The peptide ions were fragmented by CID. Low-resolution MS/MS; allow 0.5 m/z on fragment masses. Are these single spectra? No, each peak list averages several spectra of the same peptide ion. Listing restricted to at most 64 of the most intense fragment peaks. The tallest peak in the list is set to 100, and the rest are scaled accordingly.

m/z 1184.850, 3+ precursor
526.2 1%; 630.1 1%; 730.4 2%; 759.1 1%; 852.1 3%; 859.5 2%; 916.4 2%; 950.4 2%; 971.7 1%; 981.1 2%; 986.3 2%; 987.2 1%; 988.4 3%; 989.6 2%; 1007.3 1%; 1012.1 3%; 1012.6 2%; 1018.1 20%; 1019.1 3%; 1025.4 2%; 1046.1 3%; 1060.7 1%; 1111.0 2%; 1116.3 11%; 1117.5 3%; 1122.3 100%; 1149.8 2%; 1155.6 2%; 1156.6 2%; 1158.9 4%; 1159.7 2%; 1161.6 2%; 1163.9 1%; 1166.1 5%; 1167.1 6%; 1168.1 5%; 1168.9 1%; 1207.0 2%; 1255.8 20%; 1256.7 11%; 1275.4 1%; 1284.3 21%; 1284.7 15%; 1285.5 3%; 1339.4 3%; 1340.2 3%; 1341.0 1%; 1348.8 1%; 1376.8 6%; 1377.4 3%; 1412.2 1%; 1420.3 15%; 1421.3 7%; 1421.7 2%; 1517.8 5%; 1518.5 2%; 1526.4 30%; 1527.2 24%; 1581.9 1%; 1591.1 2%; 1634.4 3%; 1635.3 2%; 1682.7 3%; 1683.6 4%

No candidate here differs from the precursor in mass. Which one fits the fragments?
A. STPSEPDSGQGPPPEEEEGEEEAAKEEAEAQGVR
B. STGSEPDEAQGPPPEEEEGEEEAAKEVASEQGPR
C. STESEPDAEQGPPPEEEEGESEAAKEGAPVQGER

Answer A: STPSEPDSGQGPPPEEEEGEEEAAKEEAEAQGVR.

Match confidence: 99%
Annotation: 988.4 = y9; 852.1 = y16(2+); 981.1 = y18(2+); 1158.9 = y21(2+); 1255.8 = y23(2+); 1284.3 = y24(2+); 1376.8 = y26(2+); 1420.3 = y27(2+); 1526.4 = y29(2+); 1018.1 = y29(3+); 1634.4 = y31(2+); 1682.7 = y32(2+); 1122.3 = y32(3+); 986.3 = b10; 1116.3 = y10 or y32-H2O(3+); 987.2 = b10 M+1; 989.6 = y9 M+1